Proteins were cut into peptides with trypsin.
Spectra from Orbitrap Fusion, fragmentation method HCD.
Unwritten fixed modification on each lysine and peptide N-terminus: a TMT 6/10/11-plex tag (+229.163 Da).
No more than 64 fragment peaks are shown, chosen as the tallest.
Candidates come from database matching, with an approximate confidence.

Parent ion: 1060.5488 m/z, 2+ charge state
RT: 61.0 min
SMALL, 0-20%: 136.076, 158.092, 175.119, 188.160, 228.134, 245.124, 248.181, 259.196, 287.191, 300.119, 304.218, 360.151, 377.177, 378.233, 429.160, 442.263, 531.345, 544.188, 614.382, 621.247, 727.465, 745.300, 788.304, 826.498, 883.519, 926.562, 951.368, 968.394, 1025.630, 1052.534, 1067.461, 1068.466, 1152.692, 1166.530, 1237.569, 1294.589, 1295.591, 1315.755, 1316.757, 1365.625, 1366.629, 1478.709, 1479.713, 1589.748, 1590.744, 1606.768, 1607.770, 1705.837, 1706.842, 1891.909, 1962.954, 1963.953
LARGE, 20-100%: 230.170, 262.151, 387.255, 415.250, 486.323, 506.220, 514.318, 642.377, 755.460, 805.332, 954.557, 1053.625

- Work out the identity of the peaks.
  262.151	y2
642.377	b4
415.250	b2
506.220	y4
514.318	b3
230.170	tag ion
755.460	b5
954.557	b8
805.332	y7
1053.625	b9
486.323	a3
387.255	a2
826.498	b6
883.519	b7
287.191	b1
1366.629	y13+i
175.119	y1
1152.692	b10
1295.591	y12+i
614.382	a4
1365.625	y13
968.394	y8
1294.589	y12
727.465	a5
788.304	y7-NH3
377.177	y3
1068.466	y9+i
1067.461	y9
544.188	internal PSDED
1479.713	y14+i
1478.709	y14
926.562	a8
245.124	y2-NH3
1166.530	y10
1316.757	b11+i
429.160	internal PSDE
158.092	y1-NH3
1706.842	y16+i
1607.770	y15+i
621.247	y5
1315.755	b11
1590.744	y15-NH3+i
1237.569	y11
259.196	a1
228.134	internal QV
300.119	internal PSD
1606.768	y15
951.368	y8-NH3
136.076	immonium Y
1589.748	y15-NH3
1705.837	y16
360.151	y3-NH3
1025.630	a9

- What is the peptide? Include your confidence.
  GQVQLAGAVVYPSDEDSR
Confidence: very strong
Next best: none

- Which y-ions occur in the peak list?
  y1, y2, y3, y4, y5, y7, y8, y9, y10, y11, y12, y13, y14, y15 and y16.